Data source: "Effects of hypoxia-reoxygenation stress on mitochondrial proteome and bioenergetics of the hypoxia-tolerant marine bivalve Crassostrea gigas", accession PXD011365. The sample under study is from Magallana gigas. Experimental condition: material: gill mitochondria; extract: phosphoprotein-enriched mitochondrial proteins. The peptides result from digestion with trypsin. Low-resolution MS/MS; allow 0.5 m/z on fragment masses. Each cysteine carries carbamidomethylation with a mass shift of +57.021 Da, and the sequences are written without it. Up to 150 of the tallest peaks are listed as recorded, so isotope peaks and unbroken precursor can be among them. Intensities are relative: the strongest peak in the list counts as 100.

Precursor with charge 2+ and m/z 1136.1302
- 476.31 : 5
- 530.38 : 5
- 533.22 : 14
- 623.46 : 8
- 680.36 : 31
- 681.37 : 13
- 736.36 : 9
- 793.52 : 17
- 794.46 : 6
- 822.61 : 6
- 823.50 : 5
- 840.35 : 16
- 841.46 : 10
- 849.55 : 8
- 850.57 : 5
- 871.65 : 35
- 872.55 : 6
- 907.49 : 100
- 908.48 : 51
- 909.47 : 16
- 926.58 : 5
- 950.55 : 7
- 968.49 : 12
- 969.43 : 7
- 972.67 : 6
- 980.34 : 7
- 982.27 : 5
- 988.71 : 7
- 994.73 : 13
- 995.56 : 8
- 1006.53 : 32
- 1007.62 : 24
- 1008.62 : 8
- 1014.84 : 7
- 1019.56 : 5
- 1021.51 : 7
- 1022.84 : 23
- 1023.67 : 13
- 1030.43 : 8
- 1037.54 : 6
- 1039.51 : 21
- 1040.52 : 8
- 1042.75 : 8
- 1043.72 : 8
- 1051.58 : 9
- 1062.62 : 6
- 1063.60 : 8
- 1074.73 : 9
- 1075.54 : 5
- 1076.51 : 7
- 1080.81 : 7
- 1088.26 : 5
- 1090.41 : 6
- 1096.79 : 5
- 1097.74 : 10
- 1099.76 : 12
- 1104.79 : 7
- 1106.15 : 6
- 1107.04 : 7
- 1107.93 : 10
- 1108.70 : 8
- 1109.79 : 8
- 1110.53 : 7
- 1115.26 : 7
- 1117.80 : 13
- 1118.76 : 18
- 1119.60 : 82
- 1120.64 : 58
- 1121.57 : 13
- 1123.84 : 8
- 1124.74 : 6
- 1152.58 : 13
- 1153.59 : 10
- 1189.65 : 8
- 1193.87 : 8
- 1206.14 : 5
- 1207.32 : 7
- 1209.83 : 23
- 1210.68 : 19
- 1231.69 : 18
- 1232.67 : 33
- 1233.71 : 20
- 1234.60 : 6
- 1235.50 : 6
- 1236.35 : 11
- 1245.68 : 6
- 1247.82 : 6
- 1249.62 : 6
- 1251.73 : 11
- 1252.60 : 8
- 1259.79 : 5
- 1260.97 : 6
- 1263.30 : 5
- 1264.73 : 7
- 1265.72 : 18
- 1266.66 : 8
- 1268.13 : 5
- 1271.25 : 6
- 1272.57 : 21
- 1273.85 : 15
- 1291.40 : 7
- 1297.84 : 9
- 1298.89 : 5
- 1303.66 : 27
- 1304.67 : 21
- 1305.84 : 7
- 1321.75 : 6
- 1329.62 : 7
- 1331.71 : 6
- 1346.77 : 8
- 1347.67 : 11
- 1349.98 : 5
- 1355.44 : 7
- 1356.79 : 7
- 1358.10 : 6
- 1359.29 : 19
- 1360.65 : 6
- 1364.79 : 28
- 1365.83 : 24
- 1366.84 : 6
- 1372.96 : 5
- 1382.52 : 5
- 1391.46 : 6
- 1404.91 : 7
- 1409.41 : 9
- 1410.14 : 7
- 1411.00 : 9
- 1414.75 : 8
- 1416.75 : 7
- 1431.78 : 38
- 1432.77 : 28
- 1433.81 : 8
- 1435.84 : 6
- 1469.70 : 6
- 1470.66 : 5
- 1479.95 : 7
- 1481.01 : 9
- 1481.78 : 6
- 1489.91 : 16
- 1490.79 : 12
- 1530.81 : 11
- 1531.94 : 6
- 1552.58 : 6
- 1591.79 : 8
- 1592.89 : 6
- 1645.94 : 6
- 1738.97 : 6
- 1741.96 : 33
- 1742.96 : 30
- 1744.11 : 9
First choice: LITSDPNVQAILVNIFGGIMR [99%]
Mods: none
Error: +0.1 ppm
Backbone bonds with an ion: 12 of 20
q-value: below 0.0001
Neutral mass: 2270.246 Da
Annotated peaks: 907.49: y(8); 1119.60: y(10); 1120.64: y(10) isotope; 908.48: y(8) isotope; 1431.78: y(13); 871.65: y(16) 2+; 1741.96: y(16); 1232.67: y(11); 1006.53: y(9); 680.36: y(6); 1742.96: y(16) isotope; 1364.79: b(13); 1432.77: y(13) isotope; 1303.66: y(12); 1007.62: y(9) isotope; 1365.83: b(13) isotope; 1039.51: b(10); 1304.67: y(12) isotope; 1233.71: y(11) isotope; 1265.72: b(12); 793.52: y(7); 840.35: b(8); 533.22: y(5); 1152.58: b(11); 681.37: y(6) isotope; 968.49: b(9); 1347.67: b(13)-NH3; 1530.81: y(14); 1153.59: b(11) isotope; 841.46: b(8) isotope; 1266.66: b(12) isotope; 1040.52: b(10) isotope; 1591.79: b(15); 1414.75: y(13)-NH3; 1346.77: b(13)-H2O; 950.55: b(9)-H2O; 1021.51: b(10)-H2O; 969.43: b(9) isotope; 1592.89: b(15) isotope; 1531.94: y(14) isotope; 1738.97: b(16); 794.46: y(7) isotope; 530.38: b(5); 476.31: y(4)